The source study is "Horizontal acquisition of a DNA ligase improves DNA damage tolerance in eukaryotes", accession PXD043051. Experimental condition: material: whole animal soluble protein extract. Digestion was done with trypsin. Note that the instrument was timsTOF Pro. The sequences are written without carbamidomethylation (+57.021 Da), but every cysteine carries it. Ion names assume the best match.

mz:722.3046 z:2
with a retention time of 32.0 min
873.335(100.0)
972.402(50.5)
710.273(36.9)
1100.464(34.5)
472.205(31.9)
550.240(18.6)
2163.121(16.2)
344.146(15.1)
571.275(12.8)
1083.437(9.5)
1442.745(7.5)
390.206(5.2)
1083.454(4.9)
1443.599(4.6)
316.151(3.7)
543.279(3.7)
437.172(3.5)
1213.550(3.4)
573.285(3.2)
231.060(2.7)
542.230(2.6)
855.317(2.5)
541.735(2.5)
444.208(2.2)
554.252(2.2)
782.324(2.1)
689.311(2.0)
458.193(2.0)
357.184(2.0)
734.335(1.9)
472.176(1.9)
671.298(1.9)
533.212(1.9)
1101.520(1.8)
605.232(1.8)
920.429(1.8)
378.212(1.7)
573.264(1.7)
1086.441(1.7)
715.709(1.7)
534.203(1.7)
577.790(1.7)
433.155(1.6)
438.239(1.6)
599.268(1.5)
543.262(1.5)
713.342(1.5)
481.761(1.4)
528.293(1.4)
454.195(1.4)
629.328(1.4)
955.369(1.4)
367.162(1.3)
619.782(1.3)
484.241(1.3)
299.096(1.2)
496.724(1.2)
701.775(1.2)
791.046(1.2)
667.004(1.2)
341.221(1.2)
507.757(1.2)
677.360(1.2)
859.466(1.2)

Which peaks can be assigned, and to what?
390.21: y3, 550.24: y4, 710.27: y5, 873.34: y6, 437.17: y6^2, 972.40: y7, 1100.46: y8, 1213.55: y9, 231.06: b2, 344.15: b3, 472.21: b4, 571.28: b5, 734.34: b6, 533.21: y4-NH3, 855.32: y6-H2O, 955.37: y7-NH3, 1083.44: y8-NH3, 541.74: y8-H2O^2, 454.20: b4-H2O, 554.25: b5-NH3, 316.15: a3, 444.21: a4, 543.28: a5, 1443.60: precursor, 341.22: internal-IQV

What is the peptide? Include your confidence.
DDIQVYCCNTR
Conf.: 99%
Also possible: none in contention